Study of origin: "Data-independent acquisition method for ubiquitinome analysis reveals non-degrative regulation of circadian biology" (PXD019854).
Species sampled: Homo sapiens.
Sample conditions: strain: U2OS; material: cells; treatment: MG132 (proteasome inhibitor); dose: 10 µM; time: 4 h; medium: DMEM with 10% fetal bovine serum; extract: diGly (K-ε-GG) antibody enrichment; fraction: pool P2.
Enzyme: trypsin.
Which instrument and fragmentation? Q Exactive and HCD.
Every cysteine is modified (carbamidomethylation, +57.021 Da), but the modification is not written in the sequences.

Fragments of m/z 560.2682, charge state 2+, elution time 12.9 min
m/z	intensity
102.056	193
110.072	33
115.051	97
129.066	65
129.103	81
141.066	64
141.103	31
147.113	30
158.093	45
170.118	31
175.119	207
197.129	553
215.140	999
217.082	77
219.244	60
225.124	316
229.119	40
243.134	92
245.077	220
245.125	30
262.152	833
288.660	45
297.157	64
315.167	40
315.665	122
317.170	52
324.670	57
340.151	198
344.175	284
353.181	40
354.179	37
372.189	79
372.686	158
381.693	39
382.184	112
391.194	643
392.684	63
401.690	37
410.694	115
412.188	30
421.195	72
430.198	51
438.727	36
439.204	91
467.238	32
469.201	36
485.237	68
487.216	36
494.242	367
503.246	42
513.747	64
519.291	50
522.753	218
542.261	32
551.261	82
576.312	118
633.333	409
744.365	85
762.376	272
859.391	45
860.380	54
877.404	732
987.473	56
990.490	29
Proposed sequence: ELDEK[GG]ESR (0.99)
Mods: a diglycine remnant of ubiquitin on K5
Chemical formula: C44H74N14O20
Monoisotopic mass: 1118.5204 Da
Mass error: +1.3 ppm
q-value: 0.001
From protein: Isoform 2 of 5'-AMP-activated protein kinase catalytic subunit alpha-1 (PRKAA1, Q13131-2)
Protein positions: 136-143
Labelled peaks: 175.119 y1; 262.152 y2; 391.194 y3; 633.333 y4; 317.170 y4 2+; 762.376 y5; 381.693 y5 2+; 877.404 y6; 439.204 y6 2+; 990.490 y7; 243.134 b2; 158.093 y1-NH3; 245.125 y2-NH3; 744.365 y5-H2O; 372.686 y5-H2O 2+; 859.391 y6-H2O; 860.380 y6-NH3; 430.198 y6-H2O 2+; 225.124 b2-H2O; 340.151 b3-H2O; 102.056 a1; 215.140 a2; 551.261 p-H2O 2+; 217.082 int(ES); 229.119 int(LD); 245.077 int(DE); 354.179 int(EK[GG]-H2O); 372.189 int(EK[GG]); 487.216 int(DEK[GG])